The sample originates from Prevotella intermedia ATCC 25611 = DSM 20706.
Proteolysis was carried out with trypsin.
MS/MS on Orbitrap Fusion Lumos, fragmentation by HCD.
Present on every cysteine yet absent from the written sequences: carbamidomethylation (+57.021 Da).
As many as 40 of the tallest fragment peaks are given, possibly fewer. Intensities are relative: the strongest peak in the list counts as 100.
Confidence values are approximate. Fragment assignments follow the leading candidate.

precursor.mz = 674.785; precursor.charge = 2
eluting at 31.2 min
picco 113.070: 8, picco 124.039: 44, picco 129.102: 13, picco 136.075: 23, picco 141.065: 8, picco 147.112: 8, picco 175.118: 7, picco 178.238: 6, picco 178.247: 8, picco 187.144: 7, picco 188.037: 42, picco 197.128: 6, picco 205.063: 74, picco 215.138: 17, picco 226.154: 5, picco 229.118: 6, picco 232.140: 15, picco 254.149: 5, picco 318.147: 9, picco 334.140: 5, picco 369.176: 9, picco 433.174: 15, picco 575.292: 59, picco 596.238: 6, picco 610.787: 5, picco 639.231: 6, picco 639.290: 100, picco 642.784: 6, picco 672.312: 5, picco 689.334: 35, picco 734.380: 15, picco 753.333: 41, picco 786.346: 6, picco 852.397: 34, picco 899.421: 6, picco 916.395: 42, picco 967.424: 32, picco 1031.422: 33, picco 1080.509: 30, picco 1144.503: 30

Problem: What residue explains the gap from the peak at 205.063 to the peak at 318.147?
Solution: That is a gap of 113.084, so it matches leucine or isoleucine (L/I) (residue mass 113.084).

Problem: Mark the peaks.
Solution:
m/z 175.118: y1 +R
m/z 232.140: y2 +G
m/z 639.290: y5 +PYM(ox)
m/z 753.333: y6 +N
m/z 916.395: y7 +Y
m/z 1031.422: y8 +D
m/z 1144.503: y9 +L
m/z 205.063: b2 +GM(ox)
m/z 318.147: b3 +L
m/z 433.174: b4 +D
m/z 596.238: b5 +Y
m/z 575.292: y5-CH4SO
m/z 689.334: y6-CH4SO
m/z 852.397: y7-CH4SO
m/z 967.424: y8-CH4SO
m/z 1080.509: y9-CH4SO
m/z 141.065: b2-CH4SO
m/z 254.149: b3-CH4SO
m/z 369.176: b4-CH4SO
m/z 642.784: parent-CH4SO++
m/z 229.118: internal-LD
m/z 136.075: Y immonium

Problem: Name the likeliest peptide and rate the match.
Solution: GM(ox)LDYNPYM(ox)GR
Confidence in the match: confident, 99%
Other contenders: -

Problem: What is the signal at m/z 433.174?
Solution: The identity of the m/z 433.174 peak is b4: the first 4 residues (GMLD), charge 1+.

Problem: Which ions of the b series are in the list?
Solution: b2, b3, b4 and b5.